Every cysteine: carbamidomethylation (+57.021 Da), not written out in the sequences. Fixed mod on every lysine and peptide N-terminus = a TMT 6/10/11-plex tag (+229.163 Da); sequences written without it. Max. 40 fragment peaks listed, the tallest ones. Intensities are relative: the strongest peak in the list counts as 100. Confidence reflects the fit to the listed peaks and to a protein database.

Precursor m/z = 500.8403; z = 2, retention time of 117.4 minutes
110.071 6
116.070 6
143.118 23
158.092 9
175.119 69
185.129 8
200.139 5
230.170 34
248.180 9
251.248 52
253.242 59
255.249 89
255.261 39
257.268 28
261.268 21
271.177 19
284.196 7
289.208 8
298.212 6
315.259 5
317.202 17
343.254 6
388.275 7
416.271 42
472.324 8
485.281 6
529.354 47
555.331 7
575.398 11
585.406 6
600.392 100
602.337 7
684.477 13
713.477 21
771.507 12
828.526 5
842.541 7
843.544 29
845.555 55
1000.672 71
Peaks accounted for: y1+ (175.119), y4+ (472.324), y5+ (585.406), y6+ (684.477), b1+ (317.202), b2+ (416.271), b3+ (529.354), b4+ (600.392), b5+ (713.477), y1-NH3+ (158.092), y2-NH3+ (271.177), a1+ (289.208), a2+ (388.275), parent+ (1000.672), internal VIA (284.196), internal IAL (298.212), tag ion (230.170)
Peptide matches:
#1 SVIALLR: high, 99%
Modified residues: only the fixed ones; Monoisotopic mass: 999.6644 Da; Mass error: +1.7 ppm; Cleavages seen: 6 of 6; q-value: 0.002; Measured neutral mass: 999.666 Da; Residues the ladder does not order: none

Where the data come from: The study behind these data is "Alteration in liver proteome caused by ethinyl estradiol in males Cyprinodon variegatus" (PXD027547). organism=Cyprinodon variegatus. Sample conditions: run type: fraction series; material: liver; sex: male; TMT mix: 5 ethinyl estradiol 100 ng/L pools and 5 solvent control (DMSO) pools; time: 7 days exposure. Cleaved with trypsin. MS/MS acquired on LTQ Orbitrap Elite.